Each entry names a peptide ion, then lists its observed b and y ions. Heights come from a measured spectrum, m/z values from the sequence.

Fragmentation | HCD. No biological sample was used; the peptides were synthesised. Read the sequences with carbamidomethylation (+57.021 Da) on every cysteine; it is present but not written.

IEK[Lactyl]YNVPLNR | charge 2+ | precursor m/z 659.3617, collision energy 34
175.119, 123 y(1);
243.134, 118 b(2);
289.162, 35 y(2);
402.246, 33 y(3);
443.250, 291 b(3);
499.299, 1000 y(4);
538.298, 14 y(8)(2+);
598.367, 206 y(5);
606.313, 21 b(4);
712.410, 559 y(6);
720.356, 16 b(5);
819.425, 21 b(6);
875.473, 782 y(7);
916.477, 6 b(7);
1075.589, 402 y(8);
1204.632, 97 y(9)

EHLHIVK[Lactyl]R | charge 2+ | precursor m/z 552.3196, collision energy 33
175.119, 171 y(1);
267.109, 573 b(2);
362.727, 156 y(5)(2+);
375.235, 76 y(2);
380.193, 327 b(3);
419.269, 94 y(6)(2+);
474.303, 281 y(3);
487.798, 170 y(7)(2+);
517.252, 53 b(4);
587.388, 476 y(4);
630.336, 37 b(5);
724.446, 1000 y(5);
729.404, 19 b(6);
837.531, 584 y(6);
929.520, 14 b(7);
974.589, 10 y(7)

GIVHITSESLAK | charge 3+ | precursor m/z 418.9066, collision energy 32
147.113, 940 y(1);
171.113, 372 b(2);
218.150, 528 y(2);
317.674, 104 y(6)(2+);
331.234, 168 y(3);
418.266, 325 y(4);
424.740, 39 y(8)(2+);
462.743, 9 b(9)(2+);
493.269, 417 y(9)(2+);
542.803, 1000 y(10)(2+);
599.346, 57 y(11)(2+);
621.372, 54 b(6);
634.341, 172 y(6);
708.404, 20 b(7);
735.388, 508 y(7);
848.472, 714 y(8);
924.479, 71 b(9)

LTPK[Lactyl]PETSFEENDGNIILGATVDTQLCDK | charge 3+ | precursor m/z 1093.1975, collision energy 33
147.113, 544 y(1);
215.139, 455 b(2);
512.308, 1000 b(4);
1150.568, 711 b(21)(2+);
1207.562, 711 y(11)

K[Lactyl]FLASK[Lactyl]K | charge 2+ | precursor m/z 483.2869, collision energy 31
147.113, 189 y(1);
310.176, 3 b(5)(2+);
347.229, 216 y(2);
348.192, 402 b(2);
383.229, 4 y(6)(2+);
434.261, 378 y(3);
461.276, 283 b(3);
505.298, 642 y(4);
532.313, 16 b(4);
618.382, 1000 y(5);
765.451, 396 y(6);
819.461, 14 b(6)

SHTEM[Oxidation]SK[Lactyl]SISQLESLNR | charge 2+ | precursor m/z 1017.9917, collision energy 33
175.119, 440 y(1);
225.098, 1000 b(2);
326.146, 251 b(3);
455.188, 170 b(4);
489.278, 141 y(4);
618.321, 159 y(5);
731.405, 169 y(6);
859.463, 110 y(7);
946.495, 320 y(8);
1059.579, 133 y(9);
1146.611, 239 y(10)

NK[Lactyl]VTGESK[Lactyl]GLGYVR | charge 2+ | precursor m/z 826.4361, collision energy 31
175.119, 167 y(1);
274.187, 12 y(2);
315.166, 1000 b(2);
414.235, 323 b(3);
437.251, 25 y(3);
494.272, 104 y(4);
515.282, 337 b(4);
523.262, 13 b(9)(2+);
569.299, 37 y(10)(2+);
572.304, 9 b(5);
607.356, 39 y(5);
664.378, 154 y(6);
701.346, 54 b(6);
739.380, 2 b(13)(2+);
788.378, 15 b(7);
864.494, 51 y(7);
951.526, 169 y(8);
1080.568, 58 y(9);
1137.590, 211 y(10);
1215.622, 2 b(11);
1238.638, 535 y(11);
1337.706, 377 y(12);
1477.753, 4 b(13)

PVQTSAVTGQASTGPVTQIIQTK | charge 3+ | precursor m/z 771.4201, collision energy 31
147.113, 471 y(1);
197.128, 482 b(2);
248.160, 318 y(2);
325.187, 700 b(3);
365.727, 65 y(6)(2+);
376.219, 291 y(3);
426.235, 233 b(4);
489.303, 351 y(4);
513.267, 185 b(5);
514.311, 532 y(9)(2+);
542.822, 114 y(10)(2+);
584.304, 388 b(6);
593.346, 117 y(11)(2+);
602.387, 139 y(5);
672.380, 37 y(13)(2+);
683.372, 819 b(7);
730.446, 138 y(6);
764.920, 77 y(15)(2+);
784.420, 313 b(8);
815.444, 71 y(16)(2+);
831.493, 653 y(7);
841.441, 124 b(9);
900.497, 55 y(18)(2+);
930.562, 100 y(8);
969.500, 353 b(10);
1027.615, 1000 y(9);
1040.537, 127 b(11);
1084.636, 408 y(10);
1185.684, 209 y(11);
1228.617, 22 b(13);
1272.716, 260 y(12);
1285.638, 56 b(14);
1343.753, 94 y(13)

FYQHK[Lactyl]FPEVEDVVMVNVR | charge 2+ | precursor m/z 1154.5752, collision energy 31
175.119, 126 y(1);
274.187, 25 y(2);
311.139, 59 b(2);
388.230, 133 y(3);
439.198, 117 b(3);
487.299, 81 y(4);
576.257, 337 b(4);
618.339, 112 y(5);
624.806, 20 b(9)(2+);
693.358, 27 y(12)(2+);
717.408, 73 y(6);
746.841, 12 b(11)(2+);
766.893, 11 y(13)(2+);
776.373, 676 b(5);
796.375, 25 b(12)(2+);
816.476, 175 y(7);
866.951, 25 y(14)(2+);
923.441, 618 b(6);
931.503, 79 y(8);
935.480, 230 y(15)(2+);
999.509, 40 y(16)(2+);
1060.546, 124 y(9);
1081.041, 31 y(17)(2+);
1149.536, 21 b(8);
1159.614, 102 y(10);
1248.605, 46 b(9);
1288.657, 60 y(11);
1377.647, 25 b(10);
1385.709, 1000 y(12);
1492.674, 59 b(11);
1532.778, 514 y(13);
1591.743, 18 b(12);
1690.811, 10 b(13);
1732.894, 170 y(14);
1821.852, 11 b(14);
1869.953, 11 y(15)

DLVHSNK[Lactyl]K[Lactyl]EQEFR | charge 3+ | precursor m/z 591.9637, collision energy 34
175.119, 325 y(1);
226.119, 6 y(3)(2+);
229.118, 131 b(2);
322.187, 493 y(2);
328.187, 11 b(3);
433.722, 37 b(7)(2+);
451.230, 259 y(3);
454.727, 20 y(6)(2+);
465.246, 211 b(4);
533.780, 16 b(8)(2+);
552.278, 136 b(5);
554.785, 16 y(7)(2+);
579.289, 603 y(4);
598.301, 33 b(9)(2+);
666.321, 163 b(6);
708.331, 1000 y(5);
723.852, 53 y(10)(2+);
773.386, 51 y(11)(2+);
800.386, 26 b(12)(2+);
866.437, 554 b(7);
908.447, 358 y(6);
1066.553, 74 b(8);
1108.563, 22 y(7);
1195.595, 35 b(9);
1222.606, 32 y(8);
1309.638, 106 y(9)

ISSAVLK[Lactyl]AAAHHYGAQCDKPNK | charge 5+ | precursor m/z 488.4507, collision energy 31
131.081, 160 y(2)(2+);
147.113, 153 y(1);
201.123, 234 b(2);
261.156, 200 y(2);
288.155, 43 b(3);
358.208, 177 y(3);
359.193, 134 b(4);
394.185, 61 y(10)(3+);
457.271, 38 b(9)(2+);
458.261, 254 b(5);
486.303, 60 y(4);
509.237, 1000 y(13)(3+);
571.345, 60 b(6);
601.330, 92 y(5);
613.305, 45 b(17)(3+);
694.346, 167 b(19)(3+);
775.410, 22 b(15)(2+);
798.870, 36 y(14)(2+);
913.535, 14 b(9);
1017.478, 9 y(9)